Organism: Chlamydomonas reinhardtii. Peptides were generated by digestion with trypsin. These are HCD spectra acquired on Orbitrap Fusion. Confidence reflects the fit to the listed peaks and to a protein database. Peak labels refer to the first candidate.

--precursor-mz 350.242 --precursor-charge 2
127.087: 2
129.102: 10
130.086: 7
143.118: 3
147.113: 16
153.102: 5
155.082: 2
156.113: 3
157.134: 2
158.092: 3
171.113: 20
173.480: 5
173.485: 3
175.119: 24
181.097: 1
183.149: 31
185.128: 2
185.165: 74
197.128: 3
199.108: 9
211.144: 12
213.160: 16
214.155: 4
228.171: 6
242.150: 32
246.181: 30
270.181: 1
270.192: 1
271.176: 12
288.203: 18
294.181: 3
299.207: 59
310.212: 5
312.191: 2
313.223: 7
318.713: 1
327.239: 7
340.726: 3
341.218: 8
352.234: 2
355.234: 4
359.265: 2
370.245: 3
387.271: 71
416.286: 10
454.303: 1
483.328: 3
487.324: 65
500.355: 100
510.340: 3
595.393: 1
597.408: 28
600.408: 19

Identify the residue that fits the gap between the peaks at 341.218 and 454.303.
It works out to 113.085, which fits leucine or isoleucine (L/I) (residue mass 113.084).

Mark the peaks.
{"129.102": "y1-H2O", "130.086": "y1-NH3", "147.113": "y1", "185.165": "a2", "213.160": "b2", "228.171": "y2-H2O", "242.150": "internal IAG", "246.181": "y2", "270.181": "internal GIV", "313.223": "a4", "341.218": "b4", "355.234": "internal IAGI", "359.265": "y3", "416.286": "y4", "454.303": "b5", "487.324": "y5", "600.408": "y6"}

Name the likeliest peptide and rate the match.
VIAGIVK 99%

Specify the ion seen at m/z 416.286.
The signal at m/z 416.286 corresponds to y4, namely the last 4 residues (GIVK), charge 1+.

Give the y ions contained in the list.
y1, y2, y3, y4, y5 and y6.

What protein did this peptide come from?
Malonyl-CoA:ACP transacylase (MAT) domain-containing protein (CHLRE_14g621650v5, A0A2K3CY26), residues 330 to 336.

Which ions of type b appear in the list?
b2, b4 and b5.